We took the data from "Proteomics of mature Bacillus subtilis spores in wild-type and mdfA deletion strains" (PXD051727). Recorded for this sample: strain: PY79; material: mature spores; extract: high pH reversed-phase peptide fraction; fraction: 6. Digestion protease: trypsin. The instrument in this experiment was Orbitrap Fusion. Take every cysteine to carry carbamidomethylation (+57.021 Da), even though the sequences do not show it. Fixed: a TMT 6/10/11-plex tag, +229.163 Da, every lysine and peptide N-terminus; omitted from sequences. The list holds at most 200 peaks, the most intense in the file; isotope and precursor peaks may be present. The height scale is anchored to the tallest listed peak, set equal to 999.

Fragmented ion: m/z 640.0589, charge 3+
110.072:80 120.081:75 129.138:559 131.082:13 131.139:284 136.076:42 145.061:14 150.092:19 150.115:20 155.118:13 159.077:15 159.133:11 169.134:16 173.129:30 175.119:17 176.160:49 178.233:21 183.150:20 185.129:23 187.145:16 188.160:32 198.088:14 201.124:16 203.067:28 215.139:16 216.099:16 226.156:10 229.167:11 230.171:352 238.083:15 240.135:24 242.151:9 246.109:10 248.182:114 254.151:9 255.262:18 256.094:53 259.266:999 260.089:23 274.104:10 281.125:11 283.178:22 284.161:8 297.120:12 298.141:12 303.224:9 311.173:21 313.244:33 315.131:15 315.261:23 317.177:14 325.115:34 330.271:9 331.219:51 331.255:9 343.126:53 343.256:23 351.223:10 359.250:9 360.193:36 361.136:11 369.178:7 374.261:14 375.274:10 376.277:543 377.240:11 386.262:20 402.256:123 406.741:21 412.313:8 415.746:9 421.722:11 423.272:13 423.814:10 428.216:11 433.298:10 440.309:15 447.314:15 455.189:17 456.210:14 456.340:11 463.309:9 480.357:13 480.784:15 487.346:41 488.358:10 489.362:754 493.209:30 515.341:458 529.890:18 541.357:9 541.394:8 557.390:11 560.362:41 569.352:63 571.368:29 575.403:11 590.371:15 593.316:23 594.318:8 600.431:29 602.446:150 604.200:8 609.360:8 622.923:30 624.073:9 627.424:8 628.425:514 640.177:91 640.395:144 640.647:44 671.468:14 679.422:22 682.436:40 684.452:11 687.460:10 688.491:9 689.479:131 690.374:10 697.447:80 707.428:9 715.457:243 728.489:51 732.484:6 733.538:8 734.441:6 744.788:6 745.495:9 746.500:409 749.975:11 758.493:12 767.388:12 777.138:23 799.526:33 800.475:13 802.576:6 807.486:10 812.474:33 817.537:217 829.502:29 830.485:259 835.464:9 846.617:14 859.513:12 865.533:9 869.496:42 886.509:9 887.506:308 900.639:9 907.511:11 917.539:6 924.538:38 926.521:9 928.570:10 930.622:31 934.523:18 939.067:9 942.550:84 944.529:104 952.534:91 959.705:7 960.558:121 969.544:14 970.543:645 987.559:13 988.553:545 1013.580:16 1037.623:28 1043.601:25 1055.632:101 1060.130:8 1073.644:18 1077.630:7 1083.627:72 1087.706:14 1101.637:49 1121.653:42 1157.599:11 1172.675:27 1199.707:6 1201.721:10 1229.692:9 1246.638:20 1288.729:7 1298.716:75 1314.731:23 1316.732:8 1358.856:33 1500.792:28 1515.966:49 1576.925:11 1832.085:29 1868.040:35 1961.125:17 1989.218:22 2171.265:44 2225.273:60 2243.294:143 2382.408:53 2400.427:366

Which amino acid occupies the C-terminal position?
Lysine, i.e. K.

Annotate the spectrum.
376.28 (y1 +K) | 489.36 (y2 +L) | 602.45 (y3 +I) | 689.48 (y4 +S) | 746.50 (y5 +G) | 817.54 (y6 +A) | 930.62 (y7 +L) | 331.22 (b1 +T) | 402.26 (b2 +A) | 515.34 (b3 +L) | 628.43 (b4 +L) | 715.46 (b5 +S) | 830.49 (b6 +D) | 887.51 (b7 +G) | 988.55 (b8 +T) | 1101.64 (b9 +L) | 1172.68 (b10 +A) | 1229.69 (b11 +G) | 1316.73 (b12 +S) | 359.25 (y1-NH3) | 671.47 (y4-H2O) | 728.49 (y5-H2O) | 799.53 (y6-H2O) | 697.45 (b5-H2O) | 812.47 (b6-H2O) | 869.50 (b7-H2O) | 970.54 (b8-H2O) | 1083.63 (b9-H2O) | 1298.72 (b12-H2O) | 303.22 (a1) | 374.26 (a2) | 487.35 (a3) | 600.43 (a4) | 687.46 (a5) | 859.51 (a7) | 960.56 (a8) | 1073.64 (a9) | 1288.73 (a12) | 131.08 (internal GT-CO) | 145.06 (internal GS) | 159.08 (internal GT) | 173.13 (internal LS-CO) | 185.13 (internal AL) | 187.15 (internal TL-CO) | 198.09 (internal AGS-H2O) | 201.12 (internal LS) | 203.07 (internal SD) | 215.14 (internal TL) | 216.10 (internal AGS) | 242.15 (internal LAG) | 256.09 (internal DGT-H2O) | 260.09 (internal SDG) | 274.10 (internal DGT) | 361.14 (internal SDGT) | 230.17 (cleaved tag) | 129.14 (reporter) | 131.14 (reporter)

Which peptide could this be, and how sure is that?
TALLSDGTLAGSILK
Match confidence: very strong
Other candidates: none in contention

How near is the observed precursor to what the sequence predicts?
The calculated m/z is 640.0590, so the error is -0.2 ppm.

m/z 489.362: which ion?
Ion y2 is the peak at m/z 489.362: the last 2 residues (LK), charge 1+.

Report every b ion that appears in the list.
b1, b2, b3, b4, b5, b6, b7, b8, b9, b10, b11 and b12.

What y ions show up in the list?
y1, y2, y3, y4, y5, y6 and y7.